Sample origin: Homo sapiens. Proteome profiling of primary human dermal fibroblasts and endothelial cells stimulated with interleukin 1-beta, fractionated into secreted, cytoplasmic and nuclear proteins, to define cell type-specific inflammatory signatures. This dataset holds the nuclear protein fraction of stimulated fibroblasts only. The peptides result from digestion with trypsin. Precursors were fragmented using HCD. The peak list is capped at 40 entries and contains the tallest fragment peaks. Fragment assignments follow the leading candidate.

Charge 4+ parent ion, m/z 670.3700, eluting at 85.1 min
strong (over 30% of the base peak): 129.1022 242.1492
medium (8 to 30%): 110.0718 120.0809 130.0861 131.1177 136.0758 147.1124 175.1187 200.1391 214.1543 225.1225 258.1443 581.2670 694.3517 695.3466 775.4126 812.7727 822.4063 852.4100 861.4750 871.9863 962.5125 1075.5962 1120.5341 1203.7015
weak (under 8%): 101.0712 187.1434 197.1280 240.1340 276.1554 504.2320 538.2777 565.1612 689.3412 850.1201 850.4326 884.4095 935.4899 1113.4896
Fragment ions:
mz,ion
147.1124,y1 +K
276.1554,y2 +E
962.5125,y9
1075.5962,y10 +I
1203.7015,y11 +K
871.9863,y16^2
812.7727,y22^3
242.1492,b2 +IQ
935.4899,b8
129.1022,y1-H2O
130.0861,y1-NH3
258.1443,y2-H2O
225.1225,b2-NH3
214.1543,a2
581.2670,int(PRPDD)
101.0712,Q immonium
ID: IQIPRPDDPSNQIKITGTKEGIEK selected as M+1
ID confidence: high, 90%
Next best: none close
Elemental formula: C116H197N33O39 | Calculated monoisotopic mass: 2676.4446 Da | Bond coverage: 7 of 23 | Observed mass: 2677.451 Da (M+1 peak)